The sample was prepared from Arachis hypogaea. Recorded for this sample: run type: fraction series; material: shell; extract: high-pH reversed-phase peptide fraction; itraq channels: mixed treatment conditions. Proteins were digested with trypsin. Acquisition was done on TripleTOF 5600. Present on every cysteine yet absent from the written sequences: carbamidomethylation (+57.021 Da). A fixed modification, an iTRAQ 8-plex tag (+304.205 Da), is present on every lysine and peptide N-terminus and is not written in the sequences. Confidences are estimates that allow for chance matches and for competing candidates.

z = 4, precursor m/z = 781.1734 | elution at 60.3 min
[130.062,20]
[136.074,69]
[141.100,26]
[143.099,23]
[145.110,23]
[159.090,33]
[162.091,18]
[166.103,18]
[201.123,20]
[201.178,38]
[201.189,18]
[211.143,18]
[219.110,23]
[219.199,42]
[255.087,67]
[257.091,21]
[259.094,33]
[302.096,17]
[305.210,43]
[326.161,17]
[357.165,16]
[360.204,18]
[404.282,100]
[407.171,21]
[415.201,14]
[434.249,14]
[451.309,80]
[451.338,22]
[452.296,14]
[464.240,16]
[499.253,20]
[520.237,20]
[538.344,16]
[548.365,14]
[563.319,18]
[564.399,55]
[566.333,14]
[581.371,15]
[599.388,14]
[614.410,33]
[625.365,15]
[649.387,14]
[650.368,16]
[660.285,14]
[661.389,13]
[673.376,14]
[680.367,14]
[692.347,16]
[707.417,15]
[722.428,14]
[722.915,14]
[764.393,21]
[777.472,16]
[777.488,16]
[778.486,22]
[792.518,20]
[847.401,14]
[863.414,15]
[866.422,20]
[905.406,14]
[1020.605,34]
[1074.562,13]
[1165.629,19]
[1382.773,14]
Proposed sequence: VPLYWGITADGYVAFADDADILK, high
Chemical formula: C133[13C]14H221N31[15N]2O41
Explained intensity: 24%
Backbone bonds with an ion: 6 of 22
Order taken from the database: P2-L3, W5-V13, A14-A19, D20-I21, L22-K23
Interpreted peaks:
404.282  b1
136.074  immonium Y
564.399  y2
159.090  immonium W
614.410  b3
407.171  internal YWG
792.518  y4
777.488  b4
1382.773  y10